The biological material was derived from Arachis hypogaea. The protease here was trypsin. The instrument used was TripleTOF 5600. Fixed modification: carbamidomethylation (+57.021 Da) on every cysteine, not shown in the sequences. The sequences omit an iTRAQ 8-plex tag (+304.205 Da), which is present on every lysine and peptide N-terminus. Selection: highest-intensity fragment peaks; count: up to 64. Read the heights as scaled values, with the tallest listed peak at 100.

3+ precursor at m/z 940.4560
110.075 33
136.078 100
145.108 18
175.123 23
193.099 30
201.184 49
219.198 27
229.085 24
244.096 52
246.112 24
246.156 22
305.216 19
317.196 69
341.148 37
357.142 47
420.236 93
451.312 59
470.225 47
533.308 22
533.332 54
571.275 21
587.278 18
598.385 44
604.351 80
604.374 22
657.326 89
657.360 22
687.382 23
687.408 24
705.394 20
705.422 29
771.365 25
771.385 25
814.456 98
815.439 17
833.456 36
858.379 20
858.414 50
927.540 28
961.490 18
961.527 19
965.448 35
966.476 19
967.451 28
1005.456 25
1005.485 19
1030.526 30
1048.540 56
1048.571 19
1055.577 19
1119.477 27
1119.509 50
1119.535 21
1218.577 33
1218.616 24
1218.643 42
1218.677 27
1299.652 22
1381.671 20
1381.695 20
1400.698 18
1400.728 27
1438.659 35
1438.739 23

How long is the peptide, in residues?
23 residues in total.

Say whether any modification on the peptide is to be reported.
None.

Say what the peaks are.
136.078 -> imm Y, 246.156 -> y2, 317.196 -> y3, 341.148 -> int PQD, 420.236 -> b1, 533.332 -> b2, 604.351 -> b3, 657.326 -> y6, 687.408 -> b4-H2O, 705.422 -> b4, 771.365 -> y7, 833.456 -> b5, 858.414 -> y8, 961.527 -> b6, 1005.485 -> y9, 1048.571 -> b7, 1119.509 -> y10, 1218.577 -> y11, 1218.677 -> b9, 1381.671 -> y12, 1438.659 -> y13, 1438.739 -> b11

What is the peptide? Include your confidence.
DLATQQSLGYGYVNFSNPQDAAR - confident, 99%

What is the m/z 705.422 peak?
It is b4 at m/z 705.422: the first 4 residues (DLAT), charge 1+.

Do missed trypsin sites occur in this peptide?
No.